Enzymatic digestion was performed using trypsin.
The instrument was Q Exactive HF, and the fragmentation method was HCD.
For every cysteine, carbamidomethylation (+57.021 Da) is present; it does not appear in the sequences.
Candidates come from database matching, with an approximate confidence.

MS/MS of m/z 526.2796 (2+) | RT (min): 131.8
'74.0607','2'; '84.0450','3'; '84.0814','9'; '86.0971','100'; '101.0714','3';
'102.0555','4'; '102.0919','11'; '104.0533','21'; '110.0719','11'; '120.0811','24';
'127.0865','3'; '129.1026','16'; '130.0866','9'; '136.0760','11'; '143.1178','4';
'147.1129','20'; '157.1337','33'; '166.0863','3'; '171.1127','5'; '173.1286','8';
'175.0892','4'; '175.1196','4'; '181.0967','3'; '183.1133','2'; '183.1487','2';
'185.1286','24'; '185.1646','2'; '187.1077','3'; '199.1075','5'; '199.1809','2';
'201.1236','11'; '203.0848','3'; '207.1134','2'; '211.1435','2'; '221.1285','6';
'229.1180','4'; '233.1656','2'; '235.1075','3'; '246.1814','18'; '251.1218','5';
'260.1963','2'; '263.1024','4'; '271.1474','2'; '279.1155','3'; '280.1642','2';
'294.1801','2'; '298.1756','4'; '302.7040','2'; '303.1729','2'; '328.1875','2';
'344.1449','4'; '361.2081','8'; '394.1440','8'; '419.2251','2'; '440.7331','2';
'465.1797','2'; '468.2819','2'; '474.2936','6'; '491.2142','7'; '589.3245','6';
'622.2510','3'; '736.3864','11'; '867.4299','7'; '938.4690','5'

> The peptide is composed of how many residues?
Length: 9 residues.

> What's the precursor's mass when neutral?
1050.545 Da; that is (m/z − 1.00728) times 2.

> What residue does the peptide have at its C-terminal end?
Lysine (K)

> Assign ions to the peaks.
86.0971: immonium L/I
157.1337: a2
120.0811: immonium F
185.1286: b2
104.0533: immonium M
147.1129: y1
246.1814: y2
129.1026: y1-H2O
201.1236: int(DI-CO)
736.3864: y6
84.0814: immonium K-NH3
130.0866: y1-NH3
361.2081: y3
394.1440: int(MFD)
867.4299: y7
491.2142: int(FDID)
474.2936: y4
589.3245: y5
251.1218: int(MF-CO)
938.4690: y8
344.1449: int(DID)
263.1024: int(FD)
229.1180: int(DI)
175.0892: int(AM-CO)
279.1155: int(MF)
203.0848: int(AM)
235.1075: int(FD-CO)
465.1797: int(AMFD)
328.1875: int(IDV)

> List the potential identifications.
LAMFDIDVK
Confidence: 0.99

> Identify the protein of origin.
Rac GTPase-activating protein 1 (cyk-4, Q9XUS9, Caenorhabditis elegans), residues 79 to 87.

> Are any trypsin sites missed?
It has none.

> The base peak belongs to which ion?
The ion at m/z 86.0971 is immonium L/I, corresponding to the immonium ion of leucine or isoleucine.

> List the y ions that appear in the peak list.
y1, y2, y3, y4, y5, y6, y7 and y8.